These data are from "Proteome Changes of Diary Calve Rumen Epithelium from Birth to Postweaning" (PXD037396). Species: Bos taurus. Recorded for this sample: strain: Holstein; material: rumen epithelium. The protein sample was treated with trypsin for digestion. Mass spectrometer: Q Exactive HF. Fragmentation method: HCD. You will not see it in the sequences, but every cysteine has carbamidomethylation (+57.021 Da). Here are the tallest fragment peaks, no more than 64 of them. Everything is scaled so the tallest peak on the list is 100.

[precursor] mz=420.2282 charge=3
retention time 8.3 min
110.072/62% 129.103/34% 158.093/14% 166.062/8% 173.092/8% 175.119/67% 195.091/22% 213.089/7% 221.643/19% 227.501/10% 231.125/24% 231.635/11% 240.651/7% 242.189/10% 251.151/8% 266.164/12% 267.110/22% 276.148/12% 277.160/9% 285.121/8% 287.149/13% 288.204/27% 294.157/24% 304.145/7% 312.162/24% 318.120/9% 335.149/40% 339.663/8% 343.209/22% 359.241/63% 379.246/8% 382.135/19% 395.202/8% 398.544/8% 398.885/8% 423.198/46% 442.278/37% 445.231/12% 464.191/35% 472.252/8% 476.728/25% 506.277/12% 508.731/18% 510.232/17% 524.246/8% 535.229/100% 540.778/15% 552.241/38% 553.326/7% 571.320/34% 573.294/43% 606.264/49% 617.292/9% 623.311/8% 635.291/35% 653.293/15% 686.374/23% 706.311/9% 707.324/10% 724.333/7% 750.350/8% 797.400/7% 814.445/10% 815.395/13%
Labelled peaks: y1 +R 175.119, y3 +PA 343.209, y4 +E 472.252, y7 +QLT 814.445, b2 +LH 251.151, b4 +GH 445.231, b5 +Q 573.294, b5^2+ 287.149, b6 +L 686.374, y1-17 158.093, imm. H 110.072
Call: LHGHQLTEPAR (0.99)
Modified residues: none
Chemical formula: C54H87N19O16
Calculated monoisotopic mass: 1257.6578 Da
Matched intensity: 21%
Backbone bonds with an ion: 7 of 10
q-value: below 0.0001
Organism: Bos taurus
Residues the ladder does not order: L1-H2, G3-H4, P9-A10